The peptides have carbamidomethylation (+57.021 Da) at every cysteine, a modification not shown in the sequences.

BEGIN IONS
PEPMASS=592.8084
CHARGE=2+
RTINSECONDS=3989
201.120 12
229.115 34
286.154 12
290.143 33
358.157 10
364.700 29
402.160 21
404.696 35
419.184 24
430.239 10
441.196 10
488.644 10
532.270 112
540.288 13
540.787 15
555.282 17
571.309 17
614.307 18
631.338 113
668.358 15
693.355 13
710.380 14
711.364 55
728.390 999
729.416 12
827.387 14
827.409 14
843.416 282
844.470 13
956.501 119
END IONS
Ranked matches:
* DLLDPVIEDR, probability 0.99
Mods: none
Calculated monoisotopic mass: 1183.6085 Da
Error: -5.2 ppm
Bonds covered: 7 of 9
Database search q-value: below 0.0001
Neutral mass: 1183.602 Da
Order not shown by the fragments: D1-L2, D9-R10
Annotated peaks: 201.120 = a2, 229.115 = b2, 290.143 = y2, 358.157 = internal IED, 364.700 = y6 2+, 402.160 = y3-NH3, 419.184 = y3, 532.270 = y4, 614.307 = y5-NH3, 631.338 = y5, 710.380 = y6-H2O, 711.364 = y6-NH3, 728.390 = y6, 843.416 = y7, 956.501 = y8

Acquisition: Enzyme used for proteolysis: trypsin. Recorded on timsTOF Pro.